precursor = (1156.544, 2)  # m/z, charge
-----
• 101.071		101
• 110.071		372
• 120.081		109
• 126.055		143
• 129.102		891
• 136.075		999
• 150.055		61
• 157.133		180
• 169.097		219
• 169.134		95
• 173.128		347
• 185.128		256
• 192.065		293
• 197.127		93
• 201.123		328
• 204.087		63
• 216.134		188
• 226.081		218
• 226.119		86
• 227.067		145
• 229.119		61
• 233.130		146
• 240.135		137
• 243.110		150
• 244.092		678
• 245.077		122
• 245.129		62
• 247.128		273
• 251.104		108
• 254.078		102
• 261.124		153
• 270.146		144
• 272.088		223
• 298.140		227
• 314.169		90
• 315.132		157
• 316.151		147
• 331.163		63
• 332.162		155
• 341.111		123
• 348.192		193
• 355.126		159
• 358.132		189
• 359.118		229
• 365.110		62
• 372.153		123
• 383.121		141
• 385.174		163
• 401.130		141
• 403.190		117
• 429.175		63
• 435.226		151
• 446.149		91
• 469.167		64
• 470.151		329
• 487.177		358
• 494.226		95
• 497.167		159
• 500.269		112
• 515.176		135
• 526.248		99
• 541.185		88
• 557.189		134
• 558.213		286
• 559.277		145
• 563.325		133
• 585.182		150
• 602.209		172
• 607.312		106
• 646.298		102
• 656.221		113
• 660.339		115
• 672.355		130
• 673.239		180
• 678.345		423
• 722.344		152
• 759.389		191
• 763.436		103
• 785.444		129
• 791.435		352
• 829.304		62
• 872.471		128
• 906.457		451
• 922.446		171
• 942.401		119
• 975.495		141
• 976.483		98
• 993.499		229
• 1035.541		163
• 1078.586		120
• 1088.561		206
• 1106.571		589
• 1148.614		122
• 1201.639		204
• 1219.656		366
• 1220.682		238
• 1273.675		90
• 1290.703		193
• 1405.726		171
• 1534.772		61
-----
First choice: LAYSKDLDSLLADQNEDSSID
Probability correct: 99%
Other contenders: none in contention
Monoisotopic mass: 2311.0703 Da
Backbone bonds with an ion: 13 of 20
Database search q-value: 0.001
From protein: Allatostatins (LOC103513243, A0A2U9PG55)
Organism: Diaphorina citri
Assigned peaks: 247.128 = y2 | 185.128 = b2 | 348.192 = b3 | 435.226 = b4 | 563.325 = b5 | 678.345 = b6 | 791.435 = b7 | 906.457 = b8 | 993.499 = b9 | 1106.571 = b10 | 1219.656 = b11 | 1290.703 = b12 | 1405.726 = b13 | 229.119 = y2-H2O | 316.151 = y3-H2O | 403.190 = y4-H2O | 660.339 = b6-H2O | 975.495 = b9-H2O | 1088.561 = b10-H2O | 1201.639 = b11-H2O | 1273.675 = b12-NH3 | 157.133 = a2 | 763.436 = a7 | 315.132 = int. ADQ | 331.163 = int. SKD | 341.111 = int. NED-H2O | 359.118 = int. NED | 372.153 = int. QNE | 429.175 = int. ADQN | 446.149 = int. NEDS | 487.177 = int. DQNE | 494.226 = int. YSKD | 101.071 = immonium Q | 136.075 = immonium Y

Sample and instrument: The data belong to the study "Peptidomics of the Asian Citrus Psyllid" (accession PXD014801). Sample source (organism): Diaphorina citri. Peptides analyzed as is, no protease digest. Instrument used: Orbitrap Fusion Lumos.